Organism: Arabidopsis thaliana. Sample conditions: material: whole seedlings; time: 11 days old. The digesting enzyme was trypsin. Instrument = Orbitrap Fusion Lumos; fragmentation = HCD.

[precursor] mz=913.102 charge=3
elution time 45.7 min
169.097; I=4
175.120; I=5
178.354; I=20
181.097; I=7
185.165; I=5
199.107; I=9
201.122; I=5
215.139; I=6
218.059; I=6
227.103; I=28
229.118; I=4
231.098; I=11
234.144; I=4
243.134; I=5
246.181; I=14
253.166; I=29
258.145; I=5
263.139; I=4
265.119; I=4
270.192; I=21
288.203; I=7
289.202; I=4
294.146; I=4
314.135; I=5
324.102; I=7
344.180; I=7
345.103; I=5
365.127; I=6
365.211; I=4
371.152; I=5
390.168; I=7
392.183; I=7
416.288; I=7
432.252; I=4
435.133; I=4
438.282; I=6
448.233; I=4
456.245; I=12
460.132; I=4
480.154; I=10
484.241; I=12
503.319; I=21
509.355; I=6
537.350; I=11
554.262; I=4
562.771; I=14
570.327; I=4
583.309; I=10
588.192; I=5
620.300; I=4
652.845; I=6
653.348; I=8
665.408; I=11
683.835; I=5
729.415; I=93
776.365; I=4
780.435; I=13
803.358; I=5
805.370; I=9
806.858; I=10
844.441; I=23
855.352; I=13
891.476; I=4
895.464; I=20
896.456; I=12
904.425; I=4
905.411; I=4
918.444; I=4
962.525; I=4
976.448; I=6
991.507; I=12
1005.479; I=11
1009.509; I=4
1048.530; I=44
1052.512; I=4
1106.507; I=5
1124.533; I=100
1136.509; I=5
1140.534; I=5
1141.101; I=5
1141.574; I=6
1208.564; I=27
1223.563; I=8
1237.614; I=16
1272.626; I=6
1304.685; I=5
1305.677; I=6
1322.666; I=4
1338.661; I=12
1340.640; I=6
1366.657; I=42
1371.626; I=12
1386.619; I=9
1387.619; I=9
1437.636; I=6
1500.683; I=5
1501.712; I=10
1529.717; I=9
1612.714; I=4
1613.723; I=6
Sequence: IRPAVQDDGGDIEYC(+57.02)GFDPESGIVK - 99%
Mods: carbamidomethylation on C15
Calculated mass: 2736.2701 Da
Explained intensity: 67%
Bond coverage: 18 of 24
Measured neutral mass: 2736.284 Da
Order not fixed by the main ion series: I1-R2, P3-A4, P19-E20, G22-I23, V24-K25
Fragment assignments: 169.10: int(PA) | 175.12: b3-H2O(2+) | 199.11: int(PE-CO) | 201.12: int(DI-CO) | 215.14: int(IE-CO) | 218.06: int(C(+57.02)G) | 227.10: int(PE) | 229.12: int(DI) | 243.13: int(IE) | 246.18: y2 | 253.17: b2-NH3 | 258.15: int(SGI) | 270.19: b2 | 314.14: int(PES) | 324.10: int(YC(+57.02)) | 345.10: int(DDGG) | 365.13: int(C(+57.02)GF) | 365.21: y7(2+) | 416.29: y4 | 438.28: b4 | 448.23: b8(2+) | 480.15: int(C(+57.02)GFD) | 484.24: int(PESGI) | 503.32: y5 | 509.36: a5 | 537.35: b5 | 554.26: b11-NH3(2+) | 562.77: b11(2+) | 583.31: int(PESGIV) | 665.41: b6 | 683.84: b13(2+) | 729.42: y7 | 780.44: b7 | 844.44: y8 | 895.46: b8 | 991.51: y9 | 1009.51: b10 | 1048.53: y10 | 1124.53: b11 | 1208.56: y11 | 1237.61: b12 | 1338.66: a13 | 1366.66: b13 | 1371.63: y12 | 1529.72: b14